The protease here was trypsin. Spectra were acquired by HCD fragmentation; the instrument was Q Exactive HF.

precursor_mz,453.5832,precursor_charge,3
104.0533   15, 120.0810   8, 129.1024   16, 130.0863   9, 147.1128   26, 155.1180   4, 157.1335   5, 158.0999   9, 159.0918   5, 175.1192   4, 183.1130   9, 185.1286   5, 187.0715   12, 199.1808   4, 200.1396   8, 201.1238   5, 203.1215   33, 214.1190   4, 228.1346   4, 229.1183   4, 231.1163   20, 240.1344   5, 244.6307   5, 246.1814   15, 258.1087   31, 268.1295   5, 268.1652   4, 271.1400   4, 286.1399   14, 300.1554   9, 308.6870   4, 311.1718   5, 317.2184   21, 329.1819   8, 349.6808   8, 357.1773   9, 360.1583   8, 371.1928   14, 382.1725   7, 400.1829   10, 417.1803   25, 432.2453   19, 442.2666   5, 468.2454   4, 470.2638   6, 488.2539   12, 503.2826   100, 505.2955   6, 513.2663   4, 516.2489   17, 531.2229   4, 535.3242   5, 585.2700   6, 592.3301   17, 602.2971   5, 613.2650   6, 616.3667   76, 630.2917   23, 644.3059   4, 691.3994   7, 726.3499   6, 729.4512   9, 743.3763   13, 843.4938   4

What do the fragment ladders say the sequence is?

The precursor ion (m/z 453.5832, charge 3+) has a neutral mass of 1357.728 Da.

y ladder (C-terminus first), start = water + proton (19.018):
y1 147.1128: +128.0950 = K
y2 246.1814: +99.0686 = V
y3 317.2184: +71.0370 = A
y4 432.2453: +115.0269 = a gap consistent with D
y5 503.2826: +71.0373 = A
y6 616.3667: +113.0841 = L/I
y7 729.4512: +113.0845 = L/I
y8 843.4938: +114.0426 = N
Remaining mass between the last y ion and MH+: 515.24 = an unread stretch

b series, N-terminal residue first, counted from a proton (1.007):
b2 231.1163: +230.1090 = possibly E + T, or M + V (order not shown)
b3 360.1583: +129.0420 = E
b4 417.1803: +57.0220 = G
b5 516.2489: +99.0686 = V
b6 630.2917: +114.0428 = N
b7 743.3763: +113.0846 = L/I

These singly charged ions give only part of the sequence: [230.1090 Da]EGVNLLA[115.0269 Da]AVK. Read L as L or I.

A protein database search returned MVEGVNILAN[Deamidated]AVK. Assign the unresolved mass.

MV accounts for the 230.1090 gap (calc. 230.109).
N[Deamidated] accounts for the 115.0269 gap (calc. 115.027).
Total: 1357.728 Da calculated, 1357.728 Da from the precursor.

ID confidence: 99%
Matched peaks: immonium M at 104.0533; y1-H2O at 129.1024; y1-NH3 at 130.0863; y1 at 147.1128; internal LA-CO at 157.1335; internal LA at 185.1286; internal EG at 187.0715; internal NI-CO at 200.1396; internal VE-CO at 201.1238; a2 at 203.1215; internal VN at 214.1190; internal NI at 228.1346; internal VE at 229.1183; b2 at 231.1163; y2 at 246.1814; internal AN[Deamidated]A at 258.1087; internal VEG-H2O at 268.1295; internal GVN at 271.1400; internal VEG at 286.1399; internal LAN[Deamidated] at 300.1554; y6++ at 308.6870; y3 at 317.2184; internal AN[Deamidated]AV at 357.1773; b3 at 360.1583; internal LAN[Deamidated]A at 371.1928; internal EGVN at 400.1829; b4 at 417.1803; y4 at 432.2453; a5 at 488.2539; y5 at 503.2826; b5 at 516.2489; a6 at 602.2971; b6-NH3 at 613.2650; y6 at 616.3667; b6 at 630.2917; b7-NH3 at 726.3499; y7 at 729.4512; b7 at 743.3763; y8 at 843.4938